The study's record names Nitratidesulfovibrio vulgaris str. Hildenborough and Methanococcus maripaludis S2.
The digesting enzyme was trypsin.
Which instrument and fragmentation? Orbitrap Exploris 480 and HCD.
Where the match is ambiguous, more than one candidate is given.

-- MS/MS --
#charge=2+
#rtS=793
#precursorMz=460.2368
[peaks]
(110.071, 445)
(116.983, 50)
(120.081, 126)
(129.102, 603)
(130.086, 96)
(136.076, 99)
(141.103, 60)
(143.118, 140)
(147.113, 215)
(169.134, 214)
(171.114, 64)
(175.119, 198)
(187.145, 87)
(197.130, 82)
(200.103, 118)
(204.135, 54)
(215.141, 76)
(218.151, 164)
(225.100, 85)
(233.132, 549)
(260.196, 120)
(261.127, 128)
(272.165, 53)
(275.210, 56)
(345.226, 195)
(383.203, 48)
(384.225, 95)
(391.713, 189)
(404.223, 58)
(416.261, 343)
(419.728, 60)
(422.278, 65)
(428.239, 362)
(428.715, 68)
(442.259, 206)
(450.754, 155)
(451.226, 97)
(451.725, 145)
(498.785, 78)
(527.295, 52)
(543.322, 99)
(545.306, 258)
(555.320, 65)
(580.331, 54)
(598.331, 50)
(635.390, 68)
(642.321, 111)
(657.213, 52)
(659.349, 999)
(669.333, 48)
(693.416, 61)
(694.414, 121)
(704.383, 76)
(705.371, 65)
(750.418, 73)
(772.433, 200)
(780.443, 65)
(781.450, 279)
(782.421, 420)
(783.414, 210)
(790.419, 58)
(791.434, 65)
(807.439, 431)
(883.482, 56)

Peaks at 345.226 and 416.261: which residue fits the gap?
Gap: 71.035 | Match: alanine (A) | Residue mass: 71.037

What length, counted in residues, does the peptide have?
Number of residues: 8.

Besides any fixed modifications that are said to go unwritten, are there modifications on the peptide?
Yes, namely oxidation on M1.

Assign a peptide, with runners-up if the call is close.
M[Oxidation]LNEAGLR (confident, 99%)

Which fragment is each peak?
y1 175.119, b2-CH4SO 197.130, a2 233.132, b2 261.127, y3 345.226, y4 416.261, parent-CH4SO^2 428.239, parent-NH3^2 451.725, y5-H2O 527.295, y5 545.306, y6-NH3 642.321, y6 659.349, y7 772.433

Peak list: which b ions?
b2.

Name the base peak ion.
m/z 659.349 represents y6, namely the last 6 residues (NEAGLR), charge 1+.